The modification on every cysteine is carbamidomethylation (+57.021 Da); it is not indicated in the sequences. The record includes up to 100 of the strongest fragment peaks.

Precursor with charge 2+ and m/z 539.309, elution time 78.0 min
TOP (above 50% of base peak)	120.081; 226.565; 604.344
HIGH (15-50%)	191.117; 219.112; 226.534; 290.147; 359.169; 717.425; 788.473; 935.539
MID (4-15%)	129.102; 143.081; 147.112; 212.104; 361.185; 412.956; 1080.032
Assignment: AAFALPNFVK
Chance of being right: 0.99
Calculated monoisotopic mass: 1076.6019 Da | Share of listed intensity explained: 74% | From protein: Polyamine aminopropyltransferase (speE, H9UE58) | Protein positions: 277-286 | Organism: Fervidobacterium pennivorans | Stretches of unproven order: P6-V9
Interpreted peaks:
| m/z | ion |
|---|---|
| 120.081 | imm(F) |
| 604.344 | y5+ |
| 717.425 | y6+ |
| 359.169 | internal PNF |
| 290.147 | b3+ |
| 219.112 | internal AF |
| 935.539 | y8+ |
| 191.117 | internal AF-CO |
| 788.473 | y7+ |
| 361.185 | b4+ |
| 143.081 | b2+ |
| 212.104 | internal PN |
| 147.112 | y1+ |
| 129.102 | y1-H2O+ |

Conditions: The biological material was derived from Fervidobacterium pennivorans DSM 9078. Experimental condition: strain: DSM 9078; genome: CP003260. Digestion was done with trypsin. Note that the instrument was Orbitrap Exploris 480.